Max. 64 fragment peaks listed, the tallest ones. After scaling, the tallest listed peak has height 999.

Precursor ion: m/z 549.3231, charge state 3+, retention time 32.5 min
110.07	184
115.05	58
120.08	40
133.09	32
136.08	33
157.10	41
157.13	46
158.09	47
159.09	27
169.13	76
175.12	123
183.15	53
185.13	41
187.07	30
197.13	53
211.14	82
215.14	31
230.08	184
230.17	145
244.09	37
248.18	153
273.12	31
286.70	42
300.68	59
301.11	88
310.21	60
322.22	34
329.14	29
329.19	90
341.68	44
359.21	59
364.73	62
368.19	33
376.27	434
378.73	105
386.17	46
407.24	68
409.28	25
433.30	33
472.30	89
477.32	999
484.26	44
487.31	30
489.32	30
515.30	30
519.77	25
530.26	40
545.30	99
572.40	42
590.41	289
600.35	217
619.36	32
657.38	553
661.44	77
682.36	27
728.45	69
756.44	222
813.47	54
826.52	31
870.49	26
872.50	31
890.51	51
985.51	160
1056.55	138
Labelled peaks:
- 376.27: y1
- 477.32: y2
- 590.41: y3
- 661.44: y4
- 890.51: y7
- 359.21: b1
- 472.30: b2
- 600.35: b3
- 657.38: b4
- 756.44: b5
- 813.47: b6
- 870.49: b7
- 985.51: b8
- 1056.55: b9
- 572.40: y3-18
- 286.70: y3-18^2
- 322.22: y4-18^2
- 872.50: y7-18
- 728.45: a5
- 115.05: int GG
- 157.10: int GV
- 157.13: int AL-28
- 185.13: int AL
- 187.07: int DA
- 197.13: int LT-18
- 215.14: int LT
- 230.08: int GGD
- 244.09: int GDA
- 301.11: int GGDA
- 329.14: int VGGD
- 230.17: tag ion
Putative peptide: [TMT6plex]-ELQGVGGDALTK[TMT6plex] (prob. 0.99)
Modified residues: a TMT 6/10/11-plex tag on the N-terminus and a TMT 6/10/11-plex tag on K12; Molecular formula: C66[13C]8H126N16[15N]2O23; Mass error: +1.4 ppm; Intensity explained: 70%; Bonds covered: 11 of 11; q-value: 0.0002; Species: Oceanidesulfovibrio marinus; Residues whose order the peaks leave open: none

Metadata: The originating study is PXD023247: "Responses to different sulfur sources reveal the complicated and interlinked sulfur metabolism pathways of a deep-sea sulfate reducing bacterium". The analysed material came from Oceanidesulfovibrio marinus. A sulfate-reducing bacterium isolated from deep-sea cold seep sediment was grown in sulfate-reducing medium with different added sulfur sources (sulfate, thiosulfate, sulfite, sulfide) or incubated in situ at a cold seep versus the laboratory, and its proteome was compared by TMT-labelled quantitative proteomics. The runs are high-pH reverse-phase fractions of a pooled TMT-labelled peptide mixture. Cells lysed by sonication in 8 M urea; reduced, alkylated, trypsin digested; TMT labelled, pooled; high-pH reverse-phase fractionation; nanoLC-MS/MS on Q Exactive Plus, NSI positive mode, data-dependent acquisition. Sample conditions: run type: fraction series; strain: CS1; material: cells. Digestion of the proteins employed trypsin. For these measurements the instrument was Q Exactive Plus and fragmentation was done by HCD.